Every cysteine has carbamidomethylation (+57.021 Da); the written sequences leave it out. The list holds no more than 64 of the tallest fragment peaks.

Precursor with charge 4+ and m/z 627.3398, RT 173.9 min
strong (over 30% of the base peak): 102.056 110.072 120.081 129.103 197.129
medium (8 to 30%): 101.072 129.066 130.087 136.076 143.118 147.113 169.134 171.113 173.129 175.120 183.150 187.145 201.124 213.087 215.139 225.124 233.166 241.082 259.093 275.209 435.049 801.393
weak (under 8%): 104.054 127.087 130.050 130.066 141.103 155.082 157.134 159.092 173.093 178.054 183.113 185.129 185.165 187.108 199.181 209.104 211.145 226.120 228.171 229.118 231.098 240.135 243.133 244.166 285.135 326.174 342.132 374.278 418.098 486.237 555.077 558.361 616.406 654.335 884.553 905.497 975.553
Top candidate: (pyro)-QIEETLAHFHLTKDMLLEVKK
Reliability: 90%
Modified residues: cyclisation to pyroglutamate on the N-terminus
Formula: C114H184N28O33S
Calculated mass: 2505.3301 Da
Precursor mass error: -0.0 ppm
Intensity explained: 49%
Backbone bonds with an ion: 7 of 20
Protein match: Hexokinase-1 (HK1, P19367)
Location: 469-489
Protein's organism: Homo sapiens
Order taken from the database: Q1-I2, E3-L6, A7-K13, D14-L16, L17-E18
Ion assignments: 147.113 (y1), 275.209 (y2), 374.278 (y3), 616.406 (y5), 975.553 (y8), 905.497 (y15^2+), 225.124 (b2), 129.103 (y1-H2O), 130.087 (y1-NH3), 197.129 (a2), 326.174 (a3), 101.072 (Q immonium), 102.056 (E immonium), 104.054 (M immonium), 110.072 (H immonium), 120.081 (F immonium)

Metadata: The sample comes from Homo sapiens. The sample: material: peripheral blood mononuclear cells; treatment: inflammatory stimulation; extract: nuclear proteins; method: Q Exactive LC-MS/MS. The protease used was trypsin. Peptide fragmentation: HCD.